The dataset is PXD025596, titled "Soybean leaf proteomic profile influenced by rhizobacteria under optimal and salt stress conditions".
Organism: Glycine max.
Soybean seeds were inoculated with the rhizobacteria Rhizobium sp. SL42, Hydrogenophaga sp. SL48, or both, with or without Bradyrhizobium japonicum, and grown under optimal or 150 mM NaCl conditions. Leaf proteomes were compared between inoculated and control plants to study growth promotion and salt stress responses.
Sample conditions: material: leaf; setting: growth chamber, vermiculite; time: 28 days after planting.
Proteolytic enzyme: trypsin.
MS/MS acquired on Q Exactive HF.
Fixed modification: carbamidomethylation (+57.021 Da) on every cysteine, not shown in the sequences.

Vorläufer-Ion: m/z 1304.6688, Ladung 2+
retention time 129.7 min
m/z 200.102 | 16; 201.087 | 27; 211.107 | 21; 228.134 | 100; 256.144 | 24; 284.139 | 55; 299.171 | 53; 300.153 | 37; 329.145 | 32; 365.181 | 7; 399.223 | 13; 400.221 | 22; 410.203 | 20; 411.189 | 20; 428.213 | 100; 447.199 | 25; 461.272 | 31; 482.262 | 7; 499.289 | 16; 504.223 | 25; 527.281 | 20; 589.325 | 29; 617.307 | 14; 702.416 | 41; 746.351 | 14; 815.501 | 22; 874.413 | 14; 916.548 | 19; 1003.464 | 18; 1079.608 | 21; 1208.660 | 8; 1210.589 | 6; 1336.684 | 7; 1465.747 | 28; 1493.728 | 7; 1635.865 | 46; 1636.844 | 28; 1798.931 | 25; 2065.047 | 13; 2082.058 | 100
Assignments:
- internal QA, 200.102
- internal AE, 201.087
- b2-NH3, 211.107
- b2, 228.134
- internal PW-CO, 256.144
- internal PW, 284.139
- b3, 299.171
- internal AEV, 300.153
- internal QAE, 329.145
- a4, 400.221
- b4-H2O, 410.203
- b4-NH3, 411.189
- b4, 428.213
- internal PWY, 447.199
- y4, 461.272
- a5, 499.289
- internal PWYG, 504.223
- b5, 527.281
- y5, 589.325
- internal PWYGI, 617.307
- y6, 702.416
- internal PWYGIE, 746.351
- y7, 815.501
- y8, 916.548
- y9, 1079.608
- y10, 1208.660
- y11, 1336.684
- y12, 1465.747
- y14, 1635.865
- y15, 1798.931
- y17-NH3, 2065.047
- y17, 2082.058
Possible peptides:
1. VQAEVPWYGIEQEYTLLQTNVK [high, 99%]
Chemical formula: C120H182N28O37; Calculated mass: 2607.3221 Da; Precursor mass error: +0.4 ppm; Bonds covered: 15 of 21; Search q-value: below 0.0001; Stretches of unproven order: V1-Q2, P6-W7, G9-I10, T19-K22